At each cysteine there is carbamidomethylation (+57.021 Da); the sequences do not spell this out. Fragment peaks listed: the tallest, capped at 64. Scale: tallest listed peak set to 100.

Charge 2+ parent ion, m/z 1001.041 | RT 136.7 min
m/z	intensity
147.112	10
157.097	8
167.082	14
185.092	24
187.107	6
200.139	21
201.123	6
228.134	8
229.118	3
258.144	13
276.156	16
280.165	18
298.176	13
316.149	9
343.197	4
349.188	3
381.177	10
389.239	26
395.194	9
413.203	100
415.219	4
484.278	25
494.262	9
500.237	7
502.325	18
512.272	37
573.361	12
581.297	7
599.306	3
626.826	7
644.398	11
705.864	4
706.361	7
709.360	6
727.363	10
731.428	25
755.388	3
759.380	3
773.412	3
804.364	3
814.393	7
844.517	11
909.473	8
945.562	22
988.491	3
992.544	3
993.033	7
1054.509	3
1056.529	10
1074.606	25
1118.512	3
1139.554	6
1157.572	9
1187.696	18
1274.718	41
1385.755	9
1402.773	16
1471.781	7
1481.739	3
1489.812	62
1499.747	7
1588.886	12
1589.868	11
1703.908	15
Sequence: PSIDVSQSLETLSAAIIEK
Conf.: 0.99
Competing matches: none
Cleavages seen: 17 of 18
From protein: Protein-glutamate methylesterase/protein-glutamine glutaminase (cheB, P62635)
Location: 109-127
Measured neutral mass: 2000.067 Da
Stretches of unproven order: P1-S2
Annotated peaks:
y1: 147.11
a2: 157.10
b2-H2O: 167.08
b2: 185.09
internal VS: 187.11
internal SI: 201.12
internal ID: 229.12
y2-H2O: 258.14
y2: 276.16
b3-H2O: 280.17
b3: 298.18
internal SID: 316.15
internal LSAA: 343.20
y3: 389.24
b4-H2O: 395.19
b4: 413.20
internal SIDV: 415.22
a5: 484.28
b5-H2O: 494.26
y4: 502.33
b5: 512.27
y5: 573.36
b6-H2O: 581.30
b6: 599.31
y6: 644.40
b7-H2O: 709.36
b7: 727.36
y7: 731.43
b8: 814.39
y8: 844.52
b9-H2O: 909.47
y9: 945.56
prec-NH3++: 992.54
b10: 1056.53
y10: 1074.61
b11-H2O: 1139.55
b11: 1157.57
y11: 1187.70
y12: 1274.72
y13-NH3: 1385.76
y13: 1402.77
y14-H2O: 1471.78
b15-H2O: 1481.74
y14: 1489.81
b15: 1499.75
y15: 1588.89
y16: 1703.91

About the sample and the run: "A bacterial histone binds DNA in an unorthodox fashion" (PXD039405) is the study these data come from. Experimental condition: organism: Bdellovibrio bacteriovorus; material: cells; extract: whole cell extract; method: Q Exactive, HCD, 120 min gradient. Digestion protease: trypsin. The experiment used HCD for fragmentation.